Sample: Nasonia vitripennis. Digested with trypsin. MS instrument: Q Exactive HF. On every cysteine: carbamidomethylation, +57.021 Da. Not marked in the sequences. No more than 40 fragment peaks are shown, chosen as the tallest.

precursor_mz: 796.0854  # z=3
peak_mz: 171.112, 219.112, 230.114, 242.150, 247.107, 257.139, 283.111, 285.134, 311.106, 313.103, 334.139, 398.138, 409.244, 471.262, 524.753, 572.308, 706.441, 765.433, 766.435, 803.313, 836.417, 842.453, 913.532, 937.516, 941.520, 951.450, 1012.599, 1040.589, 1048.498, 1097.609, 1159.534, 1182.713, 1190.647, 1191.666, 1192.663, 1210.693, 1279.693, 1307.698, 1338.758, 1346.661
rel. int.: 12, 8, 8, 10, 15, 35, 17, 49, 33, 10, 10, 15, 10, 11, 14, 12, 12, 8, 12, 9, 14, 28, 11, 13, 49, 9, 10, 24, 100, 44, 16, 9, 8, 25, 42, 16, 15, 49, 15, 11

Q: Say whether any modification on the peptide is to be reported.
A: No modification to report.

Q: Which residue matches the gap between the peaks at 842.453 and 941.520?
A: Observed 99.067, residue mass 99.068, matched to valine (V).

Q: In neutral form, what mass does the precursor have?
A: 2385.234 Da, from (m/z − 1.00728) × 3.

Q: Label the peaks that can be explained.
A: y3 +YVK 409.244, y4 +Y 572.308, y6 +TY 836.417, y7 +D 951.450, y8 +P 1048.498, y8(2+) 524.753, y11 +GLQ 1346.661, b7 842.453, b8 +V 941.520, b8(2+) 471.262, b9 +V 1040.589, b10 +G 1097.609, b11 +L 1210.693, b12 +Q 1338.758, y9-NH3 1159.534, a9 1012.599, internal GL 171.112, internal LQ 242.150

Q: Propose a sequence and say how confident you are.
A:
1. TTRPWSLVVGLQPDTYYYVK (prob. 0.99)

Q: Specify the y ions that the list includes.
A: y3, y4, y6, y7, y8 and y11.